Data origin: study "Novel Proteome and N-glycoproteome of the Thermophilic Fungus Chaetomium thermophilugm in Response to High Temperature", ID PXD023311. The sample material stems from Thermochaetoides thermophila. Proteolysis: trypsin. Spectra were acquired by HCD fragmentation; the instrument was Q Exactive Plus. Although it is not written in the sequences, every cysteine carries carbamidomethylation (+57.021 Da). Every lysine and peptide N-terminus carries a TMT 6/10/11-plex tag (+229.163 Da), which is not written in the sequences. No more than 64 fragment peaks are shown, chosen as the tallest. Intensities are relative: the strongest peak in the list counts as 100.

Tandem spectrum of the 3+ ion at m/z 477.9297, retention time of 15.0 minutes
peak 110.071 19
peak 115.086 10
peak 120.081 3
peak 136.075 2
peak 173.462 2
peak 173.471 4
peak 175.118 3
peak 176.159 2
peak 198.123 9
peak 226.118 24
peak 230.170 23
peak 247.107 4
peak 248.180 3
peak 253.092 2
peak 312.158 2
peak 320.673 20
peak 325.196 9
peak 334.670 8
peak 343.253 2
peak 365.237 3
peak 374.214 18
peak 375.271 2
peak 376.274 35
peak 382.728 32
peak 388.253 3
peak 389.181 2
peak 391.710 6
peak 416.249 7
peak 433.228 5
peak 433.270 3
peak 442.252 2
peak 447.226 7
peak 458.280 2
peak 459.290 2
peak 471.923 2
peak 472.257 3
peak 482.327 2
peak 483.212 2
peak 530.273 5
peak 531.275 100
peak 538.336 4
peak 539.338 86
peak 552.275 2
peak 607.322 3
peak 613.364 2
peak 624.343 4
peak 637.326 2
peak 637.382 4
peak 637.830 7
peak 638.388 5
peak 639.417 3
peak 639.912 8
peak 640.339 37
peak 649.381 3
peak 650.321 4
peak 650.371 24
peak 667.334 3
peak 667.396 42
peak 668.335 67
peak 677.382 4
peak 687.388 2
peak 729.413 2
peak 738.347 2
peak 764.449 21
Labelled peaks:
mz,ion
376.274,y1+ +K
539.338,y2+ +Y
667.396,y3+ +Q
764.449,y4+ +P
382.728,y4++
416.249,b1+ +W
531.275,b2+ +D
668.335,b3+ +H
334.670,b3++
447.226,b5++ +PQ
649.381,y3-H2O+
650.371,y3-NH3+
374.214,y4-NH3++
650.321,b3-H2O+
388.253,a1+
640.339,a3+
471.923,p-H2O+++
472.257,p-NH3+++
198.123,internal-PQ-CO
226.118,internal-PQ
253.092,internal-DH
389.181,internal-PQY
110.071,imm(H)
136.075,imm(Y)
230.170,tag ion
Sequences that fit:
- WDHPQYK [very high, 99%]
Modified residues: only the fixed ones
Elemental formula: C62[13C]8H100N14[15N]2O16
Monoisotopic mass: 1430.7712 Da
Error: -2.8 ppm
Bonds covered: 6 of 6
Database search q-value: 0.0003
Protein: Glutaminase-like protein (CTHT_0062180, G0SE26)
Residues: 82-88
Taxon: Chaetomium thermophilum
Precursor neutral mass: 1430.767 Da